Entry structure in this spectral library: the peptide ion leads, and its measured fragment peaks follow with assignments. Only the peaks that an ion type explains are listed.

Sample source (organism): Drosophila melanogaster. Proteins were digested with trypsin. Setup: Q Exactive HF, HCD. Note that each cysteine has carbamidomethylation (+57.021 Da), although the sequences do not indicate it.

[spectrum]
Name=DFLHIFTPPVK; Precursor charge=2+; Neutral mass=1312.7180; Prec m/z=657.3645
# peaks
110.072 [90] [imm. H]
120.081 [15] [imm. F]
129.103 [26] [y1-H2O]
130.087 [33] [y1-NH3]
147.113 [40] [y1]
223.154 [19] [int LH-CO]
235.108 [43] [a2]
251.150 [30] [int LH]
261.161 [5] [int FL]
263.102 [31] [b2]
294.180 [6] [int PPV]
343.234 [14] [y3]
364.234 [4] [int LHI]
422.274 [7] [y4-H2O]
440.286 [100] [y4]
469.777 [40] [y8^2]
477.248 [6] [b8-H2O^2]
485.249 [20] [a4]
499.269 [4] [int HIFT]
513.246 [47] [b4]
526.315 [5] [y9^2]
541.333 [15] [y5]
598.338 [5] [a5]
626.333 [27] [b5]
670.386 [6] [y6-H2O]
688.399 [34] [y6]
773.404 [11] [b6]
801.492 [48] [y7]
856.434 [16] [b7-H2O]
874.443 [29] [b7]
938.547 [20] [y8]
Assignment confidence: 99%

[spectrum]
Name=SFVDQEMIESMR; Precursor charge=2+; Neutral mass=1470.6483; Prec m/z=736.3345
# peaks
120.081 [31] [imm. F]
175.118 [19] [y1]
187.108 [3] [int VD-CO]
207.113 [100] [a2]
215.102 [3] [int VD]
217.097 [8] [b2-H2O]
235.109 [57] [b2]
243.133 [4] [int IE]
244.092 [4] [int DQ]
334.178 [3] [b3]
343.161 [3] [int VDQ]
393.191 [22] [y3]
522.227 [18] [y4]
635.321 [20] [y5]
766.359 [33] [y6]
877.384 [7] [y7-H2O]
895.398 [27] [y7]
1006.425 [10] [y8-NH3]
1023.459 [25] [y8]
1138.489 [49] [y9]
1237.555 [22] [y10]
Assignment confidence: 99%

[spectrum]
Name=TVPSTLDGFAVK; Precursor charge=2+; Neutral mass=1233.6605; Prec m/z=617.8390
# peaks
86.097 [50] [imm. L/I]
120.081 [14] [imm. F]
129.102 [22] [y1-H2O]
130.087 [13] [y1-NH3]
143.118 [11] [int AV-CO]
147.113 [25] [y1]
157.097 [22] [int PS-CO]
167.082 [4] [int PS-H2O]
171.112 [7] [int AV]
173.129 [100] [a2]
183.112 [3] [b2-H2O]
185.093 [21] [int PS]
197.129 [12] [int VP]
201.124 [32] [b2]
215.139 [7] [int TL]
229.117 [10] [int LD]
246.180 [10] [y2]
268.130 [14] [int PST-H2O]
286.139 [9] [int PST]
391.160 [4] [int DGFA]
469.251 [6] [y9^2]
514.250 [11] [int PSTLD]
517.781 [33] [y10^2]
521.309 [23] [y5]
636.337 [23] [y6]
749.425 [14] [y7]
850.467 [32] [y8]
919.484 [4] [y9-H2O]
937.500 [51] [y9]
1034.553 [31] [y10]
Assignment confidence: 99%

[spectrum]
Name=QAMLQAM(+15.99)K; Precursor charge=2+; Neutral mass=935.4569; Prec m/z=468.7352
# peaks
84.045 [26] [imm. Q-NH3]
84.081 [36] [imm. K-NH3]
86.097 [100] [imm. L/I]
101.071 [65] [a1]
104.053 [58] [imm. M]
129.102 [55] [y1-H2O]
130.086 [24] [y1-NH3]
147.113 [53] [y1]
172.108 [23] [a2]
182.092 [37] [b2-H2O]
200.101 [6] [b2]
294.149 [11] [y2]
301.187 [11] [y3-CH4SO]
314.116 [22] [b3-NH3]
365.186 [38] [y3]
429.246 [6] [y4-CH4SO]
459.729 [26] [precursor-H2O^2]
475.233 [10] [y4-H2O]
476.221 [22] [y4-NH3]
493.243 [27] [y4]
542.328 [17] [y5-CH4SO]
554.275 [7] [b5-H2O]
572.295 [10] [b5]
606.329 [30] [y5]
625.311 [21] [b6-H2O]
673.368 [25] [y6-CH4SO]
737.373 [8] [y6]
Assignment confidence: 99%